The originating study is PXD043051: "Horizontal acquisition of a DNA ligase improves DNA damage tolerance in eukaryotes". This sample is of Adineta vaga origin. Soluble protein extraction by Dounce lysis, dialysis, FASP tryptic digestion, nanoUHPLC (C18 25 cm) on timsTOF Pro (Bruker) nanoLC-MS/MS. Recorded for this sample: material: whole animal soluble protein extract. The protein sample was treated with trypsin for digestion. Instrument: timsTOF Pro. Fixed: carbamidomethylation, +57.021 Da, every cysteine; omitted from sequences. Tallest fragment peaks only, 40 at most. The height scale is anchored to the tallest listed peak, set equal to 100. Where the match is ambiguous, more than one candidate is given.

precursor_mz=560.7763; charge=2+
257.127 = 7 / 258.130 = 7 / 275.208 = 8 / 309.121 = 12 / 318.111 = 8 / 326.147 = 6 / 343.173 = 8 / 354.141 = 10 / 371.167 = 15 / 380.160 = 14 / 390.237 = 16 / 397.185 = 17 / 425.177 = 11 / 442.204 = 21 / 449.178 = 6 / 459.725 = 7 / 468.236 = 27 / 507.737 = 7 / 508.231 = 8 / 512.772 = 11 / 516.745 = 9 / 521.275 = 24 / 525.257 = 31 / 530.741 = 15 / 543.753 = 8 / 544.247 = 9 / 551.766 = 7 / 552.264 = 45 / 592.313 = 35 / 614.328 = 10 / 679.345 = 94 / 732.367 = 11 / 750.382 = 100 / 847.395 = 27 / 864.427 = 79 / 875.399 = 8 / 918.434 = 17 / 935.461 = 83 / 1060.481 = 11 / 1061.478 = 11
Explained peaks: 275.208 [y2], 390.237 [y3], 521.275 [y4], 592.313 [y5], 679.345 [y6], 750.382 [y7], 864.427 [y8], 935.461 [y9], 468.236 [y9²⁺], 525.257 [y10²⁺], 257.127 [b3], 371.167 [b4], 442.204 [b5], 732.367 [y7-H2O], 847.395 [y8-NH3], 918.434 [y9-NH3], 459.725 [y9-NH3²⁺], 516.745 [y10-NH3²⁺], 354.141 [b4-NH3], 425.177 [b5-NH3], 343.173 [a4], 551.766 [parent-H2O²⁺], 552.264 [parent-NH3²⁺], 318.111 [int. AMD]
Candidates, best first: {"ANANASAMDKK": 0.99}
Chemical formula: C44H77N15O17S
Precursor mass error: +3.4 ppm
Cleavages seen: 9 of 10